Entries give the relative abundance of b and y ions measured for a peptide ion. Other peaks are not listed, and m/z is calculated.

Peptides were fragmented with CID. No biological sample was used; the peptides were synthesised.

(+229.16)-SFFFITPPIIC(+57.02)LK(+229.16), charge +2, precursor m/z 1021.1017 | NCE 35
317.202 4 b1
376.276 8 y1
464.271 11 b2
489.360 5 y2
585.860 1 y8²⁺
611.339 29 b3
649.390 9 y3
758.407 51 b4
762.474 7 y4
871.492 66 b5
875.559 3 y5
972.539 100 b6
1069.592 90 b7
1170.712 38 y8
1279.729 4 b9
1283.796 14 y9
1392.813 3 b10
1430.864 8 y10
1552.844 2 b11
1577.933 3 y11
1665.928 2 b12
1725.001 2 y12

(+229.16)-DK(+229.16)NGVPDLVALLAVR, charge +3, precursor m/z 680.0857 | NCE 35
274.187 1 y2
345.224 12 y3
351.731 3 b2²⁺
408.753 10 b3²⁺
437.263 70 b4²⁺
458.309 6 y4
486.798 89 b5²⁺
533.835 4 y10²⁺
535.324 3 b6²⁺
571.393 10 y5
592.837 100 b7²⁺
642.430 25 y6
649.379 27 b8²⁺
668.901 4 y13²⁺
698.914 19 b9²⁺
734.432 43 b10²⁺
741.498 17 y7
790.974 19 b11²⁺
816.498 3 b3
847.530 34 y14²⁺
854.582 43 y8
873.519 4 b4
883.035 7 b13²⁺
932.569 10 b14²⁺
969.609 7 y9
972.588 21 b5
1066.662 93 y10
1069.641 1 b6
1165.730 1 y11
1222.752 2 y12

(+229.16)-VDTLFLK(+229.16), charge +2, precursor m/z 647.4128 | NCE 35
329.239 18 b1
375.260 2 y4²⁺
376.276 35 y1
444.266 100 b2
489.360 32 y2
545.313 27 b3
636.428 43 y3
658.397 21 b4
749.512 23 y4
805.466 35 b5
850.560 92 y5
918.550 26 b6
965.587 46 y6

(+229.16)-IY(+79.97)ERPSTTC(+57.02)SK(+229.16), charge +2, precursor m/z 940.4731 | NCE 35
343.254 14 b1
376.276 84 y1
413.221 4 y5²⁺
463.308 25 y2
505.263 8 y7²⁺
528.260 11 b6²⁺
578.784 3 b7²⁺
583.313 6 y8²⁺
586.284 19 b2
623.338 27 y3
629.308 7 b8²⁺
647.835 11 y9²⁺
709.323 6 b9²⁺
715.327 51 b3
724.386 40 y4
769.350 44 y10²⁺
825.434 62 y5
871.428 87 b4
912.466 37 y6
968.480 1 b5
1009.519 100 y7
1055.512 10 b6
1156.560 3 b7
1165.620 52 y8
1257.608 3 b8
1294.662 11 y9
1417.638 11 b9
1504.670 9 b10
1537.692 18 y10

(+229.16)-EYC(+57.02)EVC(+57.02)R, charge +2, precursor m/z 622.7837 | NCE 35
175.119 2 y1
335.150 5 y2
359.213 26 b1
434.218 51 y3
443.681 4 y6²⁺
522.276 17 b2
563.261 9 y4
682.307 18 b3
723.291 16 y5
811.349 100 b4
886.355 45 y6
910.418 68 b5
1070.448 25 b6

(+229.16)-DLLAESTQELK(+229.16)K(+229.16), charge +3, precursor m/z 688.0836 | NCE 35
345.197 57 b1
367.270 8 y2²⁺
376.276 47 y1
423.812 51 y3²⁺
458.281 45 b2
488.334 15 y4²⁺
552.363 20 y5²⁺
571.365 62 b3
602.887 20 y6²⁺
642.402 45 b4
646.403 100 y7²⁺
710.924 31 y8²⁺
733.534 29 y2
746.443 61 y9²⁺
771.445 60 b5
802.985 75 y10²⁺
843.988 59 b11²⁺
846.618 18 y3
858.477 20 b6
859.527 87 y11²⁺
959.525 9 b7
975.660 17 y4
1087.583 10 b8
1103.719 6 y5
1204.767 4 y6
1216.626 18 b9
1291.799 5 y7
1329.710 7 b10
1420.841 2 y8
1491.878 3 y9

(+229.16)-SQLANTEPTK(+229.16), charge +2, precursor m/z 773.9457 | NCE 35
317.202 5 b1
376.276 17 y1
445.261 17 b2
459.758 1 y6²⁺
477.323 3 y2
558.345 24 b3
574.376 100 y3
615.848 1 y9²⁺
629.382 24 b4
703.419 14 y4
743.425 33 b5
804.466 15 y5
844.473 14 b6
918.509 21 y6
973.515 68 b7
989.547 25 y7
1070.568 2 b8
1102.631 12 y8
1171.616 8 b9
1230.689 6 y9